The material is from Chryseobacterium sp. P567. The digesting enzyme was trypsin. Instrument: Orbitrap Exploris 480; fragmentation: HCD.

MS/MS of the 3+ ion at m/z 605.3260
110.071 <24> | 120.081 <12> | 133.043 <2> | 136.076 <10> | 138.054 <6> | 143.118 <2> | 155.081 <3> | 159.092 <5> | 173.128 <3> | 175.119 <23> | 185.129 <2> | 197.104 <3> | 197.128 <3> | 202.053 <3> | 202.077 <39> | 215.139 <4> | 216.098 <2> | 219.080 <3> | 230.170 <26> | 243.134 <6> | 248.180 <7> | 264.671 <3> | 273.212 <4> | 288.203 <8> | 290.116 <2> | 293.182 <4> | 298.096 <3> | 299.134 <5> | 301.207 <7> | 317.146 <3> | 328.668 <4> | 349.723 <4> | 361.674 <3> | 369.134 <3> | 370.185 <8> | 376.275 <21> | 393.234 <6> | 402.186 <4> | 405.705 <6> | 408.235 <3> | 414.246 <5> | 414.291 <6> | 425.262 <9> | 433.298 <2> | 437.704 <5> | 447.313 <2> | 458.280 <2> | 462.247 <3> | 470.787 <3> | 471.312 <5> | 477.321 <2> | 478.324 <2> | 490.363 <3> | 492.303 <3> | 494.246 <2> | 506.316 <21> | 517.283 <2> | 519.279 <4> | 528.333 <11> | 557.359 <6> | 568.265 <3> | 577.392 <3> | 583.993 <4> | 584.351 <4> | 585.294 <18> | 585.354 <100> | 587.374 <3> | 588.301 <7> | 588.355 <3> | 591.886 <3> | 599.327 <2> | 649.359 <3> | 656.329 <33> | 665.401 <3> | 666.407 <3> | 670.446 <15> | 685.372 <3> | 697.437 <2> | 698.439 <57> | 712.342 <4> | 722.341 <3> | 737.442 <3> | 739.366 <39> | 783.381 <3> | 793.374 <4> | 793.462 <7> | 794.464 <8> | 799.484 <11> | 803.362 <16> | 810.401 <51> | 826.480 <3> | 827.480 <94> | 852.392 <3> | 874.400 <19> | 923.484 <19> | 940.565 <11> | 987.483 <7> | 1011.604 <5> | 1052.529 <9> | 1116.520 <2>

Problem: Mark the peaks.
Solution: b5 (585.35) | b7 (827.48) | b6 (698.44) | y7-CH4SO (810.40) | y6-CH4SO (739.37) | y5 (656.33) | intact tag (230.17) | imm. H (110.07) | y1 (175.12) | y7 (874.40) | y8-CH4SO (923.48) | y4 (585.29) | y6 (803.36) | a6 (670.45) | b8 (940.57) | a7 (799.48) | b4 (528.33) | y3 (425.26) | y9-CH4SO (1052.53) | y2 (288.20) | y6-CH4SO++ (370.19) | b1 (301.21) | y8 (987.48) | b2 (414.29) | a5 (557.36) | internal-LE (243.13) | y7-CH4SO++ (405.71) | b3 (471.31) | y7++ (437.70) | b9 (1011.60) | y5++ (328.67) | precursor-CH4SO+++ (583.99) | internal-LE-CO (215.14) | y6++ (402.19) | a1 (273.21) | internal-C[+57.0215]H (298.10) | y8-CH4SO++ (462.25) | y3-NH3 (408.24) | y4-NH3 (568.27) | internal-AC[+57.0215]H (369.13) | internal-AM[+15.9949] (219.08) | y8++ (494.25) | internal-LA (185.13) | imm. C(cam) (133.04) | y9 (1116.52) | precursor-H2O+++ (599.33) | internal-AM[+15.9949]A (290.12)

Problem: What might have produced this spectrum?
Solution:
* [+229.1629]-ALGGGLELAM[+15.9949]AC[+57.0215]HIR - very strong